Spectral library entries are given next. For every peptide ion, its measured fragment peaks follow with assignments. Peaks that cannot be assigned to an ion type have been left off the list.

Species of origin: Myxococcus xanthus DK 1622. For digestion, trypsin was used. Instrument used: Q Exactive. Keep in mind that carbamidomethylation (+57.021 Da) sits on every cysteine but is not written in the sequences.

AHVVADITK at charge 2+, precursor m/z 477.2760
- 72.082 0.21 (imm V)
- 74.061 0.10 (imm T)
- 84.081 0.12 (imm K-NH3)
- 86.097 0.19 (imm L/I)
- 110.072 0.20 (imm H)
- 129.102 0.17 (y(1)-H2O)
- 130.086 0.12 (y(1)-NH3)
- 147.113 0.23 (y(1))
- 181.108 0.26 (a(2))
- 199.144 0.05 (internal-VV)
- 209.103 1.00 (b(2))
- 209.139 0.07 (internal-HV-CO)
- 230.149 0.05 (y(2)-H2O)
- 237.135 0.07 (internal-HV)
- 248.160 0.22 (y(2))
- 308.172 0.27 (b(3))
- 361.245 0.11 (y(3))
- 385.207 0.11 (internal-VVAD)
- 399.223 0.03 (internal-VADI)
- 407.240 0.05 (b(4))
- 441.756 0.12 (y(8)²⁺)
- 547.309 0.08 (y(5))
- 593.303 0.10 (b(6))
- 646.378 0.21 (y(6))
- 706.387 0.03 (b(7))
- 745.445 0.30 (y(7))
Posterior probability: 0.99

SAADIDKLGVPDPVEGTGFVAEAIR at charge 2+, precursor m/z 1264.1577
- 175.119 0.07 (y(1))
- 230.113 0.02 (b(3))
- 244.129 0.03 (internal-DK)
- 327.129 0.01 (b(4)-H2O)
- 345.140 0.16 (b(4))
- 357.215 0.01 (internal-IDK)
- 359.238 0.07 (y(3))
- 398.275 0.04 (internal-KLGV)
- 415.181 0.04 (internal-ADID)
- 430.230 0.06 (a(5))
- 440.214 0.04 (b(5)-H2O)
- 458.225 0.10 (b(5))
- 555.246 0.01 (b(6)-H2O)
- 559.319 0.04 (y(5))
- 573.253 0.08 (b(6))
- 683.340 0.01 (b(7)-H2O)
- 701.343 0.07 (b(7))
- 796.421 0.08 (b(8)-H2O)
- 814.430 0.24 (b(8))
- 862.486 0.02 (y(8))
- 871.455 0.13 (b(9))
- 942.520 0.10 (a(10))
- 952.509 0.02 (b(10)-H2O)
- 970.521 0.38 (b(10))
- 978.036 0.07 (y(19)²⁺)
- 1020.554 0.09 (y(10))
- 1092.082 0.02 (y(21)²⁺)
- 1149.591 0.04 (y(11))
- 1182.602 0.14 (b(12))
- 1255.146 0.02 (p-H2O²⁺)
- 1255.649 0.06 (p-NH3²⁺)
- 1345.712 0.68 (y(13))
- 1460.734 0.01 (y(14))
- 1557.792 1.00 (y(15))
- 1656.852 0.09 (y(16))
- 1713.886 0.31 (y(17))
- 1826.972 0.10 (y(18))
- 1955.029 0.02 (y(19))
- 2070.060 0.01 (y(20))
Posterior probability: 0.99